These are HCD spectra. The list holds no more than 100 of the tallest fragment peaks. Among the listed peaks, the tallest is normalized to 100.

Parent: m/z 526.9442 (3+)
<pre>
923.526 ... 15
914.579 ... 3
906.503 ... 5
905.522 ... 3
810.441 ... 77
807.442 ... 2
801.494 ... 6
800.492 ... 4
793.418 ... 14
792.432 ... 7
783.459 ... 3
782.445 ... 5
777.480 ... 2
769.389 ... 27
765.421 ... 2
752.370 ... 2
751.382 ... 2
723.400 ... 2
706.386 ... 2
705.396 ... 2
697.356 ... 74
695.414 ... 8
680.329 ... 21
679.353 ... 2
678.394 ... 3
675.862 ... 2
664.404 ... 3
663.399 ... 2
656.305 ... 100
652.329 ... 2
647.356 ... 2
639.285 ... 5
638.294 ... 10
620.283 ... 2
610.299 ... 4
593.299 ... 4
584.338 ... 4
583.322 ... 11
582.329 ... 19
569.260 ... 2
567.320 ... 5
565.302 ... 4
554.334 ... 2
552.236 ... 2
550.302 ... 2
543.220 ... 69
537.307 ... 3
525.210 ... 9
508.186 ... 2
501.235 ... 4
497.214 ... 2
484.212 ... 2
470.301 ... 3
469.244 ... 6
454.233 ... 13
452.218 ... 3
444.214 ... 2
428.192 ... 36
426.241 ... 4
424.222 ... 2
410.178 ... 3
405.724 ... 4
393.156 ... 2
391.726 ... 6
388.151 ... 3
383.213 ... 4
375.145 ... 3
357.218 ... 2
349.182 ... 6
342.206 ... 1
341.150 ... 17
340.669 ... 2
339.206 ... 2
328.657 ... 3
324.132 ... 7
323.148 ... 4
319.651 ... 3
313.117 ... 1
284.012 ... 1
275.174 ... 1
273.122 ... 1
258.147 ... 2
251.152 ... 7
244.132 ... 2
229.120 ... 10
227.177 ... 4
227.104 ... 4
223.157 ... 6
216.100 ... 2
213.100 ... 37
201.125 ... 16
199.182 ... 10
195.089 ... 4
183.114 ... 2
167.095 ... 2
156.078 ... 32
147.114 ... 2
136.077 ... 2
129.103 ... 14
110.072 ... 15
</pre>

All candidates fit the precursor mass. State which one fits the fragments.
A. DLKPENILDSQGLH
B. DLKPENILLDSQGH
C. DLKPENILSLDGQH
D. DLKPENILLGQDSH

Option B.

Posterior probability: 99%
What each peak is: {"H immonium": 110.072, "y1+": 156.078, "y2-H2O+": 195.089, "int IL-CO": 199.182, "a2+": 201.125, "y2+": 213.100, "int SQ": 216.100, "int PE": 227.104, "int IL": 227.177, "b2+": 229.120, "int SQG": 273.122, "y6-H2O++": 319.651, "y3-H2O+": 323.148, "y3-NH3+": 324.132, "y6++": 328.657, "b3-H2O+": 339.206, "b6-NH3++": 340.669, "int PEN": 341.150, "int LLD": 342.206, "b6++": 349.182, "b3+": 357.218, "int DSQG": 388.151, "b7++": 405.724, "y4-H2O+": 410.178, "y4+": 428.192, "int LDSQ": 444.214, "int PENI": 454.233, "int KPEN": 469.244, "y5-H2O+": 525.210, "y5+": 543.220, "b5-H2O+": 565.302, "b10-H2O++": 567.320, "y6-H2O+": 638.294, "y6+": 656.305, "y12++": 675.862, "b6-H2O+": 679.353, "b6-NH3+": 680.329, "b6+": 697.356, "y13-H2O++": 723.400, "y7-H2O+": 751.382, "y7-NH3+": 752.370, "y7+": 769.389, "a7+": 782.445, "b7-H2O+": 792.432, "b7-NH3+": 793.418, "b7+": 810.441, "b8-H2O+": 905.522, "b8-NH3+": 906.503, "b8+": 923.526}